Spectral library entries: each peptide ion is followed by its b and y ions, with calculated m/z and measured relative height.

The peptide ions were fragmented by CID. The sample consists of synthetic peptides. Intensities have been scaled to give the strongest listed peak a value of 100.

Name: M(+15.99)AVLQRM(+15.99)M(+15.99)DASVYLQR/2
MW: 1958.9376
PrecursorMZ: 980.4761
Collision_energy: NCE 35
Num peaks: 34
303.178 1 y(2)
318.148 1 b(3)
416.262 1 y(3)
431.232 1 b(4)
476.248 1 y(8)²⁺
505.235 1 b(8)²⁺
559.291 2 b(5)
579.325 4 y(4)
598.267 1 b(10)²⁺
623.284 1 y(10)²⁺
641.783 1 b(11)²⁺
678.393 3 y(5)
691.317 3 b(12)²⁺
701.334 2 y(11)²⁺
715.392 3 b(6)
765.364 5 y(12)²⁺
765.425 5 y(6)
821.906 2 y(13)²⁺
829.391 2 b(14)²⁺
836.462 100 y(7)
871.440 9 y(14)²⁺
893.420 2 b(15)²⁺
951.489 10 y(8)
1009.463 1 b(8)
1098.525 2 y(9)
1124.490 38 b(9)
1195.527 1 b(10)
1245.560 1 y(10)
1282.559 1 b(11)
1381.627 2 b(12)
1401.661 1 y(11)
1544.691 2 b(13)
1657.775 2 b(14)
1785.833 2 b(15)

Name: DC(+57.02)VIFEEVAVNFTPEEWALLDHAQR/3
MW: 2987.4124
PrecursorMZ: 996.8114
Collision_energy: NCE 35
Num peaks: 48
276.065 1 b(2)
303.178 1 y(2)
370.196 1 y(6)²⁺
374.215 1 y(3)
375.133 6 b(3)
426.738 1 y(7)²⁺
462.257 1 y(8)²⁺
488.217 6 b(4)
511.274 5 y(4)
555.296 1 y(9)²⁺
619.817 1 y(10)²⁺
626.300 4 y(5)
635.286 4 b(5)
684.339 1 y(11)²⁺
732.865 11 y(12)²⁺
739.385 3 y(6)
764.328 6 b(6)
783.389 30 y(13)²⁺
852.469 3 y(7)
856.923 30 y(14)²⁺
893.371 8 b(7)
913.945 62 y(15)²⁺
923.506 3 y(8)
963.479 100 y(16)²⁺
998.997 1 y(17)²⁺
1048.532 36 y(18)²⁺
1063.476 29 b(9)
1109.585 3 y(9)
1113.053 34 y(19)²⁺
1162.545 25 b(10)
1177.574 37 y(20)²⁺
1238.628 2 y(10)
1251.108 89 y(21)²⁺
1276.588 4 b(11)
1307.651 34 y(22)²⁺
1308.110 34 b(22)²⁺
1357.185 8 y(23)²⁺
1367.670 1 y(11)
1407.658 1 b(24)²⁺
1423.656 8 b(12)
1464.723 9 y(12)
1524.704 4 b(13)
1565.771 2 y(13)
1621.757 1 b(14)
1712.839 1 y(14)
1826.882 1 y(15)
1879.842 1 b(16)
1925.950 1 y(16)

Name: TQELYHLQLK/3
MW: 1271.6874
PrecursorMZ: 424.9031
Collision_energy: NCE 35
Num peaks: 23
147.113 4 y(1)
230.114 76 b(2)
251.173 3 y(4)²⁺
260.197 5 y(2)
319.703 25 y(5)²⁺
359.156 10 b(3)
386.685 19 b(6)²⁺
388.255 10 y(3)
401.235 33 y(6)²⁺
443.227 3 b(7)²⁺
457.777 37 y(7)²⁺
472.240 5 b(4)
501.340 40 y(4)
507.256 6 b(8)²⁺
563.798 8 b(9)²⁺
586.327 100 y(9)²⁺
635.304 4 b(5)
638.398 22 y(5)
772.362 1 b(6)
801.462 12 y(6)
885.446 1 b(7)
914.546 2 y(7)
1013.505 1 b(8)

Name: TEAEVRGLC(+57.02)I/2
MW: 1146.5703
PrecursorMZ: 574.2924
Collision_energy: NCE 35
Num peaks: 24
231.098 41 b(2)
292.133 58 y(2)
302.135 11 b(3)
309.673 1 y(5)²⁺
359.207 1 y(6)²⁺
372.188 1 b(7)²⁺
405.217 3 y(3)
423.729 4 y(7)²⁺
428.730 3 b(8)²⁺
431.177 15 b(4)
459.247 19 y(8)²⁺
462.238 13 y(4)
508.745 100 b(9)²⁺
523.769 2 y(9)²⁺
530.246 23 b(5)
618.339 34 y(5)
686.347 26 b(6)
717.408 28 y(6)
743.368 3 b(7)
846.450 21 y(7)
856.452 98 b(8)
917.487 93 y(8)
1016.483 9 b(9)
1046.530 1 y(9)

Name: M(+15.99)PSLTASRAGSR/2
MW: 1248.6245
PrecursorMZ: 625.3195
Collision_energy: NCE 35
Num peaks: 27
175.119 1 y(1)
245.095 100 b(2)
262.151 9 y(2)
317.175 5 y(6)²⁺
319.172 10 y(3)
332.127 5 b(3)
390.210 28 y(4)
403.217 8 y(8)²⁺
445.212 11 b(4)
459.759 18 y(9)²⁺
466.237 7 b(9)²⁺
494.748 38 b(10)²⁺
538.264 27 b(11)²⁺
546.259 22 b(5)
546.311 22 y(5)
551.802 33 y(11)²⁺
633.343 7 y(6)
704.328 11 b(7)
704.380 11 y(7)
805.427 24 y(8)
860.429 31 b(8)
918.512 13 y(9)
931.467 9 b(9)
988.488 74 b(10)
1005.544 16 y(10)
1075.520 30 b(11)
1102.596 16 y(11)

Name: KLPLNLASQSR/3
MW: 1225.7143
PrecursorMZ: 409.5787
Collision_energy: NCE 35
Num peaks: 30
131.579 1 y(2)²⁺
170.123 1 b(3)²⁺
175.119 1 y(1)
195.608 1 y(3)²⁺
239.124 7 y(4)²⁺
242.186 4 b(2)
262.151 7 y(2)
274.643 10 y(5)²⁺
283.687 6 b(5)²⁺
331.185 9 y(6)²⁺
339.239 2 b(3)
340.229 50 b(6)²⁺
375.747 100 b(7)²⁺
388.206 2 y(7)²⁺
390.210 8 y(3)
419.263 4 b(8)²⁺
444.749 1 y(8)²⁺
452.323 3 b(4)
477.242 73 y(4)
483.293 8 b(9)²⁺
493.275 4 y(9)²⁺
526.809 2 b(10)²⁺
548.279 27 y(5)
566.366 20 b(5)
661.363 2 y(6)
679.450 16 b(6)
750.487 3 b(7)
775.406 1 y(7)
837.519 1 b(8)
965.578 1 b(9)

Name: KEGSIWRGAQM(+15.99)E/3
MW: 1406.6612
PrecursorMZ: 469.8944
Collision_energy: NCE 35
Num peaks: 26
148.060 7 y(1)
158.087 1 b(3)²⁺
258.145 1 b(2)
295.096 12 y(2)
315.166 1 b(3)
351.184 1 b(6)²⁺
354.161 1 y(6)²⁺
402.198 1 b(4)
423.154 2 y(3)
429.235 11 b(7)²⁺
447.200 2 y(7)²⁺
493.264 8 b(9)²⁺
494.192 7 y(4)
503.742 1 y(8)²⁺
515.282 2 b(5)
547.258 1 y(9)²⁺
551.213 4 y(5)
557.294 43 b(10)²⁺
575.769 1 y(10)²⁺
630.811 100 b(11)²⁺
640.290 2 y(11)²⁺
701.362 1 b(6)
707.314 1 y(6)
857.463 1 b(7)
893.393 1 y(7)
985.521 1 b(9)

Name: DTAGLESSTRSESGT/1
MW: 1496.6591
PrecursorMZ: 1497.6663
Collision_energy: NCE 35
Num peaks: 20
458.225 1 b(5)
480.194 1 y(5)
587.267 1 b(6)
636.295 1 y(6)
674.299 1 b(7)
737.342 1 y(7)
761.331 1 b(8)
824.374 1 y(8)
862.379 1 b(9)
911.406 17 y(9)
1018.480 5 b(10)
1040.449 1 y(10)
1105.512 1 b(11)
1153.533 1 y(11)
1210.555 3 y(12)
1234.555 11 b(12)
1281.592 7 y(13)
1321.587 2 b(13)
1378.608 5 b(14)
1382.639 100 y(14)

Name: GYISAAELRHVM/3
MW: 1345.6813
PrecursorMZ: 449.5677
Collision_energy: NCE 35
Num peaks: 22
150.058 4 y(1)
221.092 22 b(2)
249.127 1 y(2)
271.647 1 y(4)²⁺
328.189 3 y(5)²⁺
334.176 11 b(3)
386.186 4 y(3)
421.208 10 b(4)
428.229 23 y(7)²⁺
463.747 7 y(8)²⁺
481.259 1 b(9)²⁺
492.245 2 b(5)
507.263 83 y(9)²⁺
542.287 11 y(4)
549.788 1 b(10)²⁺
563.805 100 y(10)²⁺
599.322 3 b(11)²⁺
645.337 5 y(11)²⁺
655.371 1 y(5)
692.325 1 b(7)
784.413 1 y(6)
855.451 1 y(7)

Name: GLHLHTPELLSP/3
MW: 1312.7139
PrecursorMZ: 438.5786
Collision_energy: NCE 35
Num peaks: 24
171.113 1 b(2)
203.103 4 y(2)
211.132 1 b(4)²⁺
279.661 1 b(5)²⁺
308.172 1 b(3)
316.187 1 y(3)
330.185 1 b(6)²⁺
378.711 1 b(7)²⁺
421.256 1 b(4)
429.271 1 y(4)
443.233 1 b(8)²⁺
499.775 2 b(9)²⁺
503.782 1 y(9)²⁺
556.317 13 b(10)²⁺
558.313 1 y(5)
558.315 1 b(5)
599.833 100 b(11)²⁺
655.366 1 y(6)
659.362 1 b(6)
756.414 1 y(7)
756.415 1 b(7)
885.458 1 b(8)
998.542 1 b(9)
1111.626 1 b(10)

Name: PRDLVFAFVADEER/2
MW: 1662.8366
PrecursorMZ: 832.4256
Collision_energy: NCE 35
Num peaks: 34
254.161 6 b(2)
304.162 26 y(2)
369.188 10 b(3)
400.227 1 b(7)²⁺
433.204 43 y(3)
433.206 43 y(7)²⁺
468.725 1 y(8)²⁺
482.272 4 b(4)
523.295 1 b(9)²⁺
542.259 1 y(9)²⁺
548.231 5 y(4)
581.341 8 b(5)
616.327 2 b(11)²⁺
619.268 6 y(5)
648.335 1 y(11)²⁺
680.848 1 b(12)²⁺
718.337 8 y(6)
728.409 9 b(6)
745.370 2 b(13)²⁺
783.899 6 y(13)²⁺
799.446 13 b(7)
865.405 14 y(7)
936.442 20 y(8)
946.515 14 b(8)
1045.583 14 b(9)
1083.510 39 y(9)
1116.620 10 b(10)
1182.579 13 y(10)
1231.647 100 b(11)
1295.663 27 y(11)
1360.690 42 b(12)
1410.690 32 y(12)
1489.732 24 b(13)
1566.791 1 y(13)